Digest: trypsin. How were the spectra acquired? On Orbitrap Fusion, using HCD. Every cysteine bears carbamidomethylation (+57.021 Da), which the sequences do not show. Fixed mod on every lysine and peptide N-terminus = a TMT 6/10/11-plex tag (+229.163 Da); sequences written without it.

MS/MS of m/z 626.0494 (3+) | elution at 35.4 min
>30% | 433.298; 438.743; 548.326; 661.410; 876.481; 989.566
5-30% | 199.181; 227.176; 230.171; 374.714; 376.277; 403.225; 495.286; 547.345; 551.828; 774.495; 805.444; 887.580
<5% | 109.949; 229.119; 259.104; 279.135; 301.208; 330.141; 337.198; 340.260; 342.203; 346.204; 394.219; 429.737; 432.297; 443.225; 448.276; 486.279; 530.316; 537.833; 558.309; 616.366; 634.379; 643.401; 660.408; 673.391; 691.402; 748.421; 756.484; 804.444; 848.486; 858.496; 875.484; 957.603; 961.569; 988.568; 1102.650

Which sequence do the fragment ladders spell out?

The precursor appears at m/z 626.0494 with charge 3+; its neutral mass is 1875.126 Da.

Series: y; read from: C-terminus; start: water plus a proton (19.018):
y1 376.277: +357.259 = K(+229.16)
y2 433.298: +57.021 = G
y3 548.326: +115.028 = D
y4 661.410: +113.084 = L/I
y5 774.495: +113.085 = L/I
y6 887.580: +113.085 = L/I
Subtract the last y ion from the whole peptide (MH+): 988.55 = a gap, not read here

b-ion series, N-terminus onward, starting at 1.007 (a proton):
b1 301.208: +300.201 = A with the terminal +229.16
b2 448.276: +147.068 = F
b3 547.345: +99.069 = V
b4 634.379: +87.034 = S
b5 691.402: +57.023 = G
b6 748.421: +57.019 = G
b7 805.444: +57.023 = G
b8 876.481: +71.037 = A
b9 989.566: +113.085 = L/I
b10 1102.650: +113.084 = L/I

Sequence matched: AFVSGGGALLLLDGK (theoretical mass 1875.124 Da). The steps do not tell L from I, so the letters chosen there are not shown by the ladders.

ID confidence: 0.99
Assignments:
mz,ion
199.181,int(LL-CO)
227.176,int(LL)
229.119,int(LD)
230.171,whole tag
259.104,int(SGGG)
301.208,b1+
340.260,int(LLL)
342.203,int(LLD)
376.277,y1+
433.298,y2+
448.276,b2+
530.316,y3-H2O+
547.345,b3+
548.326,y3+
616.366,b4-H2O+
634.379,b4+
643.401,y4-H2O+
661.410,y4+
673.391,b5-H2O+
691.402,b5+
748.421,b6+
756.484,y5-H2O+
774.495,y5+
805.444,b7+
848.486,a8+
876.481,b8+
887.580,y6+
961.569,a9+
989.566,b9+
1102.650,b10+